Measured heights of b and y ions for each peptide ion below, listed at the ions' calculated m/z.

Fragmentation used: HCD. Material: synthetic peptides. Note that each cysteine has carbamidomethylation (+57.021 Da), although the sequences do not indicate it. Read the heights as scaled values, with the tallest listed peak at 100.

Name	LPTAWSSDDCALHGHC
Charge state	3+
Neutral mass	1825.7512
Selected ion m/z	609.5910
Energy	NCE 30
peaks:
179.05 / 61 <y1>
211.14 / 29 <b2>
255.60 / 13 <y4^2>
312.19 / 16 <b3>
316.11 / 8 <y2>
373.13 / 35 <y3>
383.23 / 15 <b4>
427.67 / 17 <y7^2>
485.19 / 8 <y8^2>
510.19 / 39 <y4>
586.22 / 26 <y10^2>
623.27 / 19 <y5>
629.73 / 72 <y11^2>
694.31 / 20 <y6>
722.77 / 100 <y12^2>
758.29 / 42 <y13^2>
808.81 / 51 <y14^2>
854.34 / 9 <y7>
857.34 / 31 <y15^2>
969.37 / 7 <y8>
1084.39 / 11 <y9>
1171.43 / 16 <y10>
1204.49 / 7 <b11>
1258.46 / 20 <y11>
$$$$

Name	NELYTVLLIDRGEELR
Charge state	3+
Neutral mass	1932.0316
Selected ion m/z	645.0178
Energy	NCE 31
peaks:
175.12 / 17 <y1>
244.09 / 36 <b2>
288.20 / 16 <y2>
357.18 / 22 <b3>
380.21 / 11 <y6^2>
417.25 / 2 <y3>
437.72 / 3 <y7^2>
494.26 / 4 <y8^2>
550.81 / 8 <y9^2>
603.31 / 4 <y5>
607.35 / 22 <y10^2>
621.29 / 2 <b5>
656.88 / 19 <y11^2>
707.41 / 58 <y12^2>
788.94 / 100 <y13^2>
845.48 / 88 <y14^2>
874.44 / 2 <y7>
910.00 / 5 <y15^2>
$$$$

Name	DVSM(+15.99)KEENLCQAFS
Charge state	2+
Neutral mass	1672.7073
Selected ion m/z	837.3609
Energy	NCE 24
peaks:
215.10 / 7 <b2>
253.12 / 32 <y2>
302.13 / 3 <b3>
324.16 / 6 <y3>
449.17 / 3 <b4>
452.21 / 12 <y4>
475.20 / 2 <b8^2>
531.74 / 10 <b9^2>
611.76 / 11 <b10^2>
612.24 / 25 <y5>
675.79 / 35 <b11^2>
706.31 / 21 <b6>
711.31 / 100 <b12^2>
725.33 / 3 <y6>
730.31 / 6 <y12^2>
784.84 / 16 <b13^2>
835.35 / 17 <b7>
839.37 / 2 <y7>
949.39 / 12 <b8>
1062.48 / 25 <b9>
1222.51 / 9 <b10>
1350.57 / 6 <b11>
1421.60 / 5 <b12>
$$$$

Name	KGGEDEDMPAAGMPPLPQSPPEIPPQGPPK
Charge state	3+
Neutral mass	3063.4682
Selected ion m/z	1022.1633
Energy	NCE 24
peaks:
341.22 / 3 <y3>
398.24 / 3 <y4>
530.30 / 2 <y10^2>
578.82 / 40 <y11^2>
579.74 / 4 <b12^2>
622.34 / 6 <y12^2>
623.35 / 2 <y6>
645.26 / 3 <b13^2>
693.79 / 5 <b14^2>
720.40 / 30 <y7>
731.28 / 2 <b7>
734.89 / 51 <y14^2>
798.86 / 5 <b16^2>
833.49 / 3 <y8>
862.32 / 9 <b8>
888.49 / 100 <y17^2>
954.01 / 2 <y18^2>
954.93 / 6 <b19^2>
982.52 / 3 <y19^2>
1003.45 / 4 <b20^2>
1030.41 / 2 <b10>
1059.58 / 10 <y10>
1101.45 / 6 <b11>
1102.08 / 5 <y22^2>
1116.50 / 2 <b22^2>
1156.64 / 31 <y11>
1173.04 / 4 <b23^2>
1243.67 / 11 <y12>
1289.51 / 65 <b13>
1468.78 / 25 <y14>
1596.70 / 24 <b16>
1678.92 / 3 <y16>
1775.97 / 2 <y17>
1908.85 / 4 <b19>
$$$$

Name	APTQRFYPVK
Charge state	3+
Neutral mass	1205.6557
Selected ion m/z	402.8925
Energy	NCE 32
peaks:
147.11 / 80 <y1>
169.10 / 12 <b2>
246.18 / 10 <y2>
343.23 / 37 <y3>
351.19 / 2 <b6^2>
398.20 / 5 <b4>
405.24 / 2 <y6^2>
469.27 / 19 <y7^2>
506.30 / 6 <y4>
519.79 / 100 <y8^2>
568.32 / 36 <y9^2>
653.37 / 2 <y5>
701.37 / 2 <b6>
809.47 / 2 <y6>
937.53 / 5 <y7>
1038.57 / 7 <y8>
$$$$

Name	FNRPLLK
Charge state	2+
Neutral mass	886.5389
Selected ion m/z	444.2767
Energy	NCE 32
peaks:
147.11 / 68 <y1>
258.14 / 1 <b4^2>
260.20 / 21 <y2>
262.12 / 5 <b2>
313.72 / 1 <y5^2>
314.68 / 6 <b5^2>
370.74 / 4 <y6^2>
371.22 / 2 <b6^2>
373.28 / 1 <y3>
418.22 / 31 <b3>
470.33 / 11 <y4>
515.27 / 5 <b4>
626.43 / 12 <y5>
628.36 / 100 <b5>
740.48 / 27 <y6>
741.44 / 74 <b6>
$$$$

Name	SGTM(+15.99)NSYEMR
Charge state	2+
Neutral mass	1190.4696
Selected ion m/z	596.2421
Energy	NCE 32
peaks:
145.06 / 7 <b2>
175.12 / 18 <y1>
246.11 / 17 <b3>
306.16 / 48 <y2>
393.14 / 6 <b4>
400.17 / 2 <y6^2>
435.20 / 28 <y3>
473.69 / 12 <y7^2>
507.19 / 3 <b5>
524.22 / 12 <y8^2>
594.22 / 2 <b6>
598.27 / 48 <y4>
685.30 / 55 <y5>
799.34 / 100 <y6>
946.38 / 25 <y7>
1047.42 / 3 <y8>
1104.44 / 1 <y9>
$$$$

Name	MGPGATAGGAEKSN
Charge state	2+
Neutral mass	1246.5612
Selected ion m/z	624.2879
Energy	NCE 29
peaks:
133.06 / 4 <y1>
189.07 / 4 <b2>
220.09 / 8 <y2>
286.12 / 5 <b3>
343.14 / 8 <b4>
348.19 / 8 <y3>
414.18 / 17 <b5>
477.23 / 5 <y4>
515.23 / 4 <b6>
530.26 / 100 <y12^2>
548.27 / 5 <y5>
558.26 / 3 <b13^2>
558.77 / 24 <y13^2>
586.27 / 3 <b7>
605.29 / 8 <y6>
662.31 / 35 <y7>
733.35 / 30 <y8>
834.40 / 46 <y9>
900.39 / 4 <b11>
905.43 / 9 <y10>
962.45 / 13 <y11>
1059.51 / 7 <y12>
1115.52 / 3 <b13>
1116.53 / 9 <y13>
$$$$